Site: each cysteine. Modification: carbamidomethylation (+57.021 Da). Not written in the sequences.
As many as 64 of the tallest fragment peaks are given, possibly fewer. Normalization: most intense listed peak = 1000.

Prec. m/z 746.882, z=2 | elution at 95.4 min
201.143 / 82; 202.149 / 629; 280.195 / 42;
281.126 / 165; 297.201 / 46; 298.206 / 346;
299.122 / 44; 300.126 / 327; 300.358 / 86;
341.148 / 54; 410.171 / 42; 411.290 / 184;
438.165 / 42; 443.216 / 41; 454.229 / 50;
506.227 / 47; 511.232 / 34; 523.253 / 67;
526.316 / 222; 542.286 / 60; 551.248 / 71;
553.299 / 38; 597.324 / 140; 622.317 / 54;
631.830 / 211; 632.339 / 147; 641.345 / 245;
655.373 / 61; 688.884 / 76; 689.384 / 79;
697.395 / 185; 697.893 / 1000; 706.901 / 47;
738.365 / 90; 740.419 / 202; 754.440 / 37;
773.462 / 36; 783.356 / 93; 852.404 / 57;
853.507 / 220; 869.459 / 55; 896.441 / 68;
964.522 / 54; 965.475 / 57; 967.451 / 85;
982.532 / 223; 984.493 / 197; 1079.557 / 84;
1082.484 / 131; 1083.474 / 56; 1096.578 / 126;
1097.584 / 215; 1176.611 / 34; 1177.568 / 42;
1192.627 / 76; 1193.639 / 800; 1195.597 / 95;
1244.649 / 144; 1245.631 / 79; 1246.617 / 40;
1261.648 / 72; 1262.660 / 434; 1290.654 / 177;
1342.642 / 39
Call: K(+4)S(ph)PNELVDDLFK(+4)
Estimated confidence: 0.99
Alternative assignments: none found
Mods: a SILAC label on K1, phosphorylation on S2 and a SILAC label on K12
Formula: C63H94[2H]8N15O24P
Matched intensity: 76%
Source protein: NSFL1 cofactor p47 (NSFL1C, Q9UNZ2)
Residues: 113-124
Species: Homo sapiens
Labelled peaks:
201.143 / 82 <?>; 202.149 / 629 <b2-H3PO4>; 280.195 / 42 <y2-H2O>;
281.126 / 165 <?>; 297.201 / 46 <?>; 298.206 / 346 <y2>;
299.122 / 44 <?>; 300.126 / 327 <b2>; 300.358 / 86 <?>;
341.148 / 54 <PNE internal>; 410.171 / 42 <?>; 411.290 / 184 <y3>;
438.165 / 42 <?>; 443.216 / 41 <LVDD internal>; 454.229 / 50 <PNEL internal>;
506.227 / 47 <?>; 511.232 / 34 <b4>; 523.253 / 67 <?>;
526.316 / 222 <y4>; 542.286 / 60 <b5-H3PO4>; 551.248 / 71 <?>;
553.299 / 38 <PNELV internal>; 597.324 / 140 <y10++>; 622.317 / 54 <?>;
631.830 / 211 <y11-H3PO4++>; 632.339 / 147 <?>; 641.345 / 245 <y5>;
655.373 / 61 <b6-H3PO4>; 688.884 / 76 <?>; 689.384 / 79 <?>;
697.395 / 185 <?>; 697.893 / 1000 <parent-H3PO4++>; 706.901 / 47 <?>;
738.365 / 90 <parent-NH3++>; 740.419 / 202 <y6>; 754.440 / 37 <b7-H3PO4>;
773.462 / 36 <?>; 783.356 / 93 <?>; 852.404 / 57 <b7>;
853.507 / 220 <y7>; 869.459 / 55 <b8-H3PO4>; 896.441 / 68 <?>;
964.522 / 54 <y8-H2O>; 965.475 / 57 <?>; 967.451 / 85 <b8>;
982.532 / 223 <y8>; 984.493 / 197 <b9-H3PO4>; 1079.557 / 84 <y9-NH3>;
1082.484 / 131 <b9>; 1083.474 / 56 <?>; 1096.578 / 126 <y9>;
1097.584 / 215 <b10-H3PO4>; 1176.611 / 34 <y10-NH3>; 1177.568 / 42 <?>;
1192.627 / 76 <?>; 1193.639 / 800 <y10>; 1195.597 / 95 <?>;
1244.649 / 144 <b11-H3PO4>; 1245.631 / 79 <?>; 1246.617 / 40 <?>;
1261.648 / 72 <?>; 1262.660 / 434 <y11-H3PO4>; 1290.654 / 177 <?>;
1342.642 / 39 <b11>

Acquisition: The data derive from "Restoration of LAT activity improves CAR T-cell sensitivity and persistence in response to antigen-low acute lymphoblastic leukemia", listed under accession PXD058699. The sample material stems from Homo sapiens. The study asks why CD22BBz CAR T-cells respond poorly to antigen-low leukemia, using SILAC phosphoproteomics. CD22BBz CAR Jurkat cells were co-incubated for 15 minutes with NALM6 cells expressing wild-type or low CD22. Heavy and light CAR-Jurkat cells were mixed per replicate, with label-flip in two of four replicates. Recorded for this sample: strain: Jurkat (CD22BBz CAR clone) co-incubated with NALM6; material: cells; time: 15 min co-incubation; extract: phosphopeptides (TiO2 and Fe-NTA enrichment); fraction: high pH fraction 6. Protease used: trypsin. Measured on Q Exactive HF-X (HCD).